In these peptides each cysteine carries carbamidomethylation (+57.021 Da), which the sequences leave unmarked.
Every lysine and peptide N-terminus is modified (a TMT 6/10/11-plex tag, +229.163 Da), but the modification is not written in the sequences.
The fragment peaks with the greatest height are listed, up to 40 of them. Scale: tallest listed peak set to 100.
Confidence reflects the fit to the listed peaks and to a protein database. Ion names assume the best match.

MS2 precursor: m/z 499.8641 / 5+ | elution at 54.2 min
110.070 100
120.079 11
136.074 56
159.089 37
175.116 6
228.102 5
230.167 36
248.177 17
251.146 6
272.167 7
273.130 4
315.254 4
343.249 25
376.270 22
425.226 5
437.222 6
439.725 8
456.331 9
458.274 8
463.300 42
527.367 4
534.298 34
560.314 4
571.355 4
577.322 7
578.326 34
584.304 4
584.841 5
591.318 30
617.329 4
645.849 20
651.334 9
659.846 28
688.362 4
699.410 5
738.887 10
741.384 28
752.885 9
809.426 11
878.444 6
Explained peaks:
| m/z | ion |
|---|---|
| 376.270 | y1 +K |
| 463.300 | y2 +S |
| 578.326 | y3 +D |
| 741.384 | y4 +Y |
| 878.444 | y5 +H |
| 439.725 | y5++ |
| 343.249 | b1 +I |
| 456.331 | b2 +L |
| 527.367 | b3 +A |
| 699.410 | b5 +GD |
| 534.298 | b8++ +RPD |
| 591.318 | b9++ +N |
| 659.846 | b10++ +H |
| 752.885 | b11++ +W |
| 809.426 | b12++ +L |
| 560.314 | y3-H2O |
| 651.334 | b10-NH3++ |
| 315.254 | a1 |
| 251.146 | LH internal |
| 437.222 | HWL internal |
| 110.070 | imm. H |
| 136.074 | imm. Y |
| 159.089 | imm. W |
| 230.167 | tag ion |
Putative IDs: {"ILAGDRPDNHWLHYDSK": "very high, 99%"}
PTMs: only the fixed ones
Calculated monoisotopic mass: 2494.3123 Da
Share of listed intensity explained: 82%
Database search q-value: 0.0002
Protein match: Proteasome activator complex subunit 4 (Psme4, Q5SSW2)
Position in protein: 1238-1254
Order taken from the database: G4-D5, R6-D8

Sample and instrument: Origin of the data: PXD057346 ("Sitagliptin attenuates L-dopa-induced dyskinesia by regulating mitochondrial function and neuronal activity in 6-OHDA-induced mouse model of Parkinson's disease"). Species: Mus musculus. Experimental condition: run type: fraction series; material: striatum; mixed conditions: vehicle + L-dopa and sitagliptin + L-dopa; fraction: fraction 07. The protease used was trypsin. Instrument used: Orbitrap Exploris 240. Fragmentation used: HCD.